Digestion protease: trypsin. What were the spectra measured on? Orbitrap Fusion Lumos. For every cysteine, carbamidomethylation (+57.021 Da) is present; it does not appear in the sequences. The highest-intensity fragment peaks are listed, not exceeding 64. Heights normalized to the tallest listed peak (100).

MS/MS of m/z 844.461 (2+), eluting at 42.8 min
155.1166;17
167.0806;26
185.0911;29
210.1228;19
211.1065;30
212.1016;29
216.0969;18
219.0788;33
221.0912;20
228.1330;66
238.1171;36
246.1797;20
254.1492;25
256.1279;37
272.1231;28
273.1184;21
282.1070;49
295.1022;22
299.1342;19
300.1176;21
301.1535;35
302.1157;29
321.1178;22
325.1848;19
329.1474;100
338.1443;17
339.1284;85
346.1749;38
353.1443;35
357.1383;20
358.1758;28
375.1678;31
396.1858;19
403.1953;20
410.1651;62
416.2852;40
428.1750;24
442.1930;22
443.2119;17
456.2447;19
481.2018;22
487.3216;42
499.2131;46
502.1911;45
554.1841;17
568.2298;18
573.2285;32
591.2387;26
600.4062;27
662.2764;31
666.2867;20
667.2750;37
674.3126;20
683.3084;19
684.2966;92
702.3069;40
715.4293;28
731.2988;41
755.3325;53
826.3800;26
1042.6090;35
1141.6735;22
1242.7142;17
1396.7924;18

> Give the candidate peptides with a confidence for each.
VQM(ox)ATVDIVDIAGLVK
Certainty: 99%

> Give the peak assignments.
210.1228 b2-H2O, 211.1065 b2-NH3, 228.1330 b2, 246.1797 y2, 375.1678 b3, 416.2852 y4, 487.3216 y5, 600.4062 y6, 715.4293 y7, 1042.6090 y10, 1141.6735 y11, 1242.7142 y12, 1396.7924 y14-CH4SO

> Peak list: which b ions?
b2 and b3.